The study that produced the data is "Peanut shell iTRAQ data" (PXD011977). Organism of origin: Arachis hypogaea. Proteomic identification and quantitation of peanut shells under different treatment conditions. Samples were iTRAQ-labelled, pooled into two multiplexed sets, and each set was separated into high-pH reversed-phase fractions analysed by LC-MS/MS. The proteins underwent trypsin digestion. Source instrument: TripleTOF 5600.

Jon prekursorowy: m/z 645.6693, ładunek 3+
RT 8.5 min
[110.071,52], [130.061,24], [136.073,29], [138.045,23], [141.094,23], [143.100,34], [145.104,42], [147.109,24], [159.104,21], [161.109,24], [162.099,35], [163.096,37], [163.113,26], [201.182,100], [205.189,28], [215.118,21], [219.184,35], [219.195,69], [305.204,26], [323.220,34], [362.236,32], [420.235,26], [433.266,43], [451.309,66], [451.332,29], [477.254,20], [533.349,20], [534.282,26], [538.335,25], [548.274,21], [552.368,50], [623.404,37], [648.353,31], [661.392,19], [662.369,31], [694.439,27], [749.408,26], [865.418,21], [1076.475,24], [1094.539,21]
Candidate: (+304.21)-GAQTSDETFAATK(+304.21) [99%]
Mods: an iTRAQ 8-plex tag on the N-terminus and an iTRAQ 8-plex tag on K13
Molecular formula: C69[13C]14H135N21[15N]2O29
Neutral mass: 1933.986 Da
Ions assigned: 362.24: b1 | 433.27: b2 | 451.31: y1 | 552.37: y2 | 623.40: y3 | 662.37: b4 | 694.44: y4 | 749.41: b5 | 1094.54: b8